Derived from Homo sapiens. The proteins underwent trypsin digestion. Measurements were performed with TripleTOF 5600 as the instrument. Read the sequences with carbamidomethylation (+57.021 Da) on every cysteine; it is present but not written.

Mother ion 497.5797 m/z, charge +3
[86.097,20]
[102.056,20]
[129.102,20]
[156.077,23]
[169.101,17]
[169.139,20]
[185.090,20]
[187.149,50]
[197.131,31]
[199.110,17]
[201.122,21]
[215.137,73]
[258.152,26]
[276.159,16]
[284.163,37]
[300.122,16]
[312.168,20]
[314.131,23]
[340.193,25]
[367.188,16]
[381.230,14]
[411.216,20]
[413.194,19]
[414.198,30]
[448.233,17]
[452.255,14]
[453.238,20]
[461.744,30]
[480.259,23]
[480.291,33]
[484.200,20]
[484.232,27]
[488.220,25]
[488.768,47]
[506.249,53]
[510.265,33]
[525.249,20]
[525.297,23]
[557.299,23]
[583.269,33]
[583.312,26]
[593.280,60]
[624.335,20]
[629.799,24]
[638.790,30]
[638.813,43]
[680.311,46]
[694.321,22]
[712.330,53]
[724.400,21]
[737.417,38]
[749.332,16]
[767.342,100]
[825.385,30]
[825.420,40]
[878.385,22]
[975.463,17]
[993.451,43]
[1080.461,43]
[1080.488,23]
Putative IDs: {"LTPVSPESSSTEEK": "firm"}
Formula: C62H103N15O27
Theoretical neutral mass: 1489.7148 Da
Error: +1.7 ppm
Explained intensity: 42%
Backbone bonds with an ion: 8 of 13
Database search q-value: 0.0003
Observed mass: 1489.717 Da
Annotation: {"y2": 276.159, "y4": 506.249, "y5": 593.280, "y6": 680.311, "y7": 767.342, "y9": 993.451, "y10": 1080.461, "y12++": 638.790, "b2": 215.137, "b7": 724.400, "y1-H2O": 129.102, "y7-H2O": 749.332, "y8-H2O": 878.385, "y9-H2O++": 488.220, "y12-H2O++": 629.799, "b2-H2O": 197.131, "b5-H2O": 480.291, "internal PVS": 284.163, "imm. L/I": 86.097, "imm. E": 102.056}